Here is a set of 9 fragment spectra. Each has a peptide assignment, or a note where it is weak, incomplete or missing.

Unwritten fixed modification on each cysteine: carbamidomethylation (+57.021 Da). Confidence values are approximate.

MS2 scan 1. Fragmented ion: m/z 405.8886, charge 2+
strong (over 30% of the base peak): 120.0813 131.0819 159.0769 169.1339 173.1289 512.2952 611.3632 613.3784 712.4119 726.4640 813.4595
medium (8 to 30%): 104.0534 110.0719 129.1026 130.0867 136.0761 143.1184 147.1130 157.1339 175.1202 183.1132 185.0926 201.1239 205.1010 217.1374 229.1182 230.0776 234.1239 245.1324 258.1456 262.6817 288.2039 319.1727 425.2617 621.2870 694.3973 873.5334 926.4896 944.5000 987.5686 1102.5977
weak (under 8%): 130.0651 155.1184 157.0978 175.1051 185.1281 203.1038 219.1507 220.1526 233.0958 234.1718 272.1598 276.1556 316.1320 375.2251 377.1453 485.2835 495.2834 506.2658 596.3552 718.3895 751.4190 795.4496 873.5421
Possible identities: unassigned

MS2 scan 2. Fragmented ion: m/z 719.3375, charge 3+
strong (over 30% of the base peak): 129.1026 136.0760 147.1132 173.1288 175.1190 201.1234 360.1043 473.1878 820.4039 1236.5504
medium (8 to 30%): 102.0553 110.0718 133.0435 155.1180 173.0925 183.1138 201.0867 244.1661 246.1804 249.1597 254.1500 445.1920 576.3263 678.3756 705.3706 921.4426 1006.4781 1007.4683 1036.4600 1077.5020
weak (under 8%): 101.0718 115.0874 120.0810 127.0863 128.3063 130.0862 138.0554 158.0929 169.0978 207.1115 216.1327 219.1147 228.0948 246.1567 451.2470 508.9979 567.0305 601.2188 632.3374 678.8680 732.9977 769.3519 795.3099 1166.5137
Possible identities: no peptide assigned

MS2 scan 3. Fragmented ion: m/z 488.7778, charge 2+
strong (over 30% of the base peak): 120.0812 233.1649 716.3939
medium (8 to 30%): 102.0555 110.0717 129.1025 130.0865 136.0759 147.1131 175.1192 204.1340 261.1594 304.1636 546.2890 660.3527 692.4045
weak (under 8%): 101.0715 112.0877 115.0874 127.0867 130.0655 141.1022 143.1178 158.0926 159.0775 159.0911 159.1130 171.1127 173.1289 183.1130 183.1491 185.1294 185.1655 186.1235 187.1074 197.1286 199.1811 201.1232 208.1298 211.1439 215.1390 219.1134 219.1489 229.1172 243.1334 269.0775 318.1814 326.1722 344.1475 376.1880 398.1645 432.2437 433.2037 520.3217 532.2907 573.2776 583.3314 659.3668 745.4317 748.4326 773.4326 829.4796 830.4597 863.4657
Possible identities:
1) FLGLIEER | 98%
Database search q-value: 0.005; From protein: ODAD1 central coiled coil region domain-containing protein (Tb11.01.7750, Q381H7); Protein positions: 432-439
Peak annotations:
ion	m/z
imm(E)	102.0555
imm(R-NH3)	112.0877
imm(F)	120.0812
LG-CO internal	143.1178
y_1-NH3	158.0926
LG internal	171.1127
y_1	175.1192
IE-CO internal	215.1390
a_2	233.1649
IE internal	243.1334
b_2	261.1594
y_2	304.1636
b_3	318.1814
y_3	433.2037
y_4	546.2890
y_5	659.3668
y_6	716.3939
y_7	829.4796

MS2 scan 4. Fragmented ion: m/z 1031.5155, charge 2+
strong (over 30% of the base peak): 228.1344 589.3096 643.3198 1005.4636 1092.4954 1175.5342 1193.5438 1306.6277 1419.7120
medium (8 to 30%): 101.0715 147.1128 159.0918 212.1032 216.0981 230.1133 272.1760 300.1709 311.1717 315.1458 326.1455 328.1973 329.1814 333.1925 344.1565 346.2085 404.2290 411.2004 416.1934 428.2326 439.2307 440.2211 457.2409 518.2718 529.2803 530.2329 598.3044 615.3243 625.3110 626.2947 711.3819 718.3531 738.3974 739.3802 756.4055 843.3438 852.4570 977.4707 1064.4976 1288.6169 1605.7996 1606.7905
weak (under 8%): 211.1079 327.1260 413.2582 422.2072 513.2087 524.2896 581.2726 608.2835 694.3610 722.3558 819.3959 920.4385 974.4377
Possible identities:
1) QVTTISPVTASGASVGDSAGTR | 15%
2) MTSKVEELVGEVEEALEK[Acetyl] | 10%
3) none of these | 75%
Peak annotations (best match):
ion	m/z
a_1	101.0715
b_2-NH3	211.1079
b_2	228.1344
b_3-H2O	311.1717
b_3	329.1814
y_3	333.1925
y_4	404.2290
y_10	920.4385
y_11	977.4707
y_12	1064.4976

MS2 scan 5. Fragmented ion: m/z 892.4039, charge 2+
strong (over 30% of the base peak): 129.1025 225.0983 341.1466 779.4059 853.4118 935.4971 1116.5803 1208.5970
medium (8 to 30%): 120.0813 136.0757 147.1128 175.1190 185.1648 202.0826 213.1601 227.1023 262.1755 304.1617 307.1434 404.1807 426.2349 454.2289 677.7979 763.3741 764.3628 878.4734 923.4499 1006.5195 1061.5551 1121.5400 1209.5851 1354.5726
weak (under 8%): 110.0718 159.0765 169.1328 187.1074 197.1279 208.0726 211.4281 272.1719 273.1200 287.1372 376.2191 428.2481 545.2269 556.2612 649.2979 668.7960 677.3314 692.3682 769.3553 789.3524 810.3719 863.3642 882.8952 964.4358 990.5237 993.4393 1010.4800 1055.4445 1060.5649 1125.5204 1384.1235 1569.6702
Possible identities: no reliable match

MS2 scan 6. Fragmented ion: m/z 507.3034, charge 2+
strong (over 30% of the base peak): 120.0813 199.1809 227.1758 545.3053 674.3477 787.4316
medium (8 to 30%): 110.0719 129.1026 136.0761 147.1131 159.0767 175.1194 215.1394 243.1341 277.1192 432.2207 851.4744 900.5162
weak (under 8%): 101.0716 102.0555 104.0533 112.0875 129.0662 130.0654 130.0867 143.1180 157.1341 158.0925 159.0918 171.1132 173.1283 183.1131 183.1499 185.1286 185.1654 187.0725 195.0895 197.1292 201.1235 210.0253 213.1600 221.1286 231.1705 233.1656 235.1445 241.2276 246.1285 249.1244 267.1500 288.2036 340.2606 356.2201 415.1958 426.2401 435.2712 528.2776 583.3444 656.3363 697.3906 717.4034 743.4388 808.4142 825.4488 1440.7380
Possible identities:
1) LLLELGAER | 98%
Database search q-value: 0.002; From protein: Glutathione synthetase (Tb07.5F10.660, Q57UN0); Protein positions: 5-13
Peak annotations:
ion	m/z
GA-CO internal	101.0716
imm(E)	102.0555
imm(R-NH3)	112.0875
GA internal	129.0662
LG-CO internal	143.1180
y_1-NH3	158.0925
LG internal	171.1132
y_1	175.1194
a_2	199.1809
LE-CO internal	215.1394
b_2	227.1758
LE internal	243.1341
b_3	340.2606
LLE internal	356.2201
y_4-NH3	415.1958
y_4	432.2207
y_5-NH3	528.2776
y_5	545.3053
y_6-H2O	656.3363
y_6	674.3477
y_7	787.4316
y_8	900.5162

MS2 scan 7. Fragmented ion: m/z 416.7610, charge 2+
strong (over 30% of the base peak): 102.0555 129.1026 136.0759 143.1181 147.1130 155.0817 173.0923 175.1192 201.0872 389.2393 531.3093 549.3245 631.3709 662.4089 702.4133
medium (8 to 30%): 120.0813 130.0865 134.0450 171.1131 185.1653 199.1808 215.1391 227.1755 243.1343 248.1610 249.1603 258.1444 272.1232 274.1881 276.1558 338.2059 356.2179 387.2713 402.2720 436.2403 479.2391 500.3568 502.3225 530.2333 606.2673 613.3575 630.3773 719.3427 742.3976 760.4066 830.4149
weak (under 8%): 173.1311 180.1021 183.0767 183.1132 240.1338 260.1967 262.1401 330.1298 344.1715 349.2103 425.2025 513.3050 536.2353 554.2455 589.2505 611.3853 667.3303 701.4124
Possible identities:
1) AVILSTTK | 95%
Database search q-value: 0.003; From protein: Proteasome regulatory non-ATP-ase subunit 2 (Tb11.01.0960, Q384A6); Protein positions: 847-854
Peak annotations:
ion	m/z
y_1-H2O	129.1026
y_1-NH3	130.0865
a_2	143.1181
y_1	147.1130
b_2	171.1131
y_2	248.1610
y_3	349.2103
y_4	436.2403
y_5-H2O	531.3093
y_5	549.3245
y_6	662.4089

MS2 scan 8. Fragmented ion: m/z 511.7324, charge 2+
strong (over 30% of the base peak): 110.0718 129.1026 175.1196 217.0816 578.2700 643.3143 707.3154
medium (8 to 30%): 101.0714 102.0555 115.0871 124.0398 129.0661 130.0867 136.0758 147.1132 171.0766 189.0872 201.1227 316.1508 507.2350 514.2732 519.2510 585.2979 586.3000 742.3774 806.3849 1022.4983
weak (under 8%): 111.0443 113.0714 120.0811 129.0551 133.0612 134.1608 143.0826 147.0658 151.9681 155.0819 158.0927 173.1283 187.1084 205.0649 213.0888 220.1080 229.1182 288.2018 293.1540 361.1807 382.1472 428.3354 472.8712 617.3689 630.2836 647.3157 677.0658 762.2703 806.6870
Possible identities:
1) TDVEAM[Oxidation]ANR | 85%
2) none of these | 15%
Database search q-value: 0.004; From protein: Uncharacterized protein (Tb03.48K5.780, Q582N6); Protein positions: 179-187
Peak annotations:
ion	m/z
imm(E)	102.0555
y_1-NH3	158.0927
y_1	175.1196
a_2	189.0872
b_2	217.0816
b_3	316.1508
y_4	507.2350
y_5-CH4SO	514.2732
y_5	578.2700
y_6-CH4SO	643.3143
y_6	707.3154
y_7	806.3849

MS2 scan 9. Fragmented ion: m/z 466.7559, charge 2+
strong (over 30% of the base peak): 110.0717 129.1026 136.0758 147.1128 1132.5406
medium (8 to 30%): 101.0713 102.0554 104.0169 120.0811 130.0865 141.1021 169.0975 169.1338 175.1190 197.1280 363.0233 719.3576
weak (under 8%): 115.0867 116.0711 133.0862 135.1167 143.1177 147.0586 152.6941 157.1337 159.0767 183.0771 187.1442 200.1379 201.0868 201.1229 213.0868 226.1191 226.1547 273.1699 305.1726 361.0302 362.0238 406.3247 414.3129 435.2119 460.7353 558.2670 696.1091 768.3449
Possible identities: none found

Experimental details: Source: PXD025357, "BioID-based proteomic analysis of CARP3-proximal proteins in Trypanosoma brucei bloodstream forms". Material from Trypanosoma brucei was analysed. Digestion enzyme: trypsin. Note that the instrument was Q Exactive. Where isotope peaks gave a fragment's charge, it was converted to its singly charged m/z.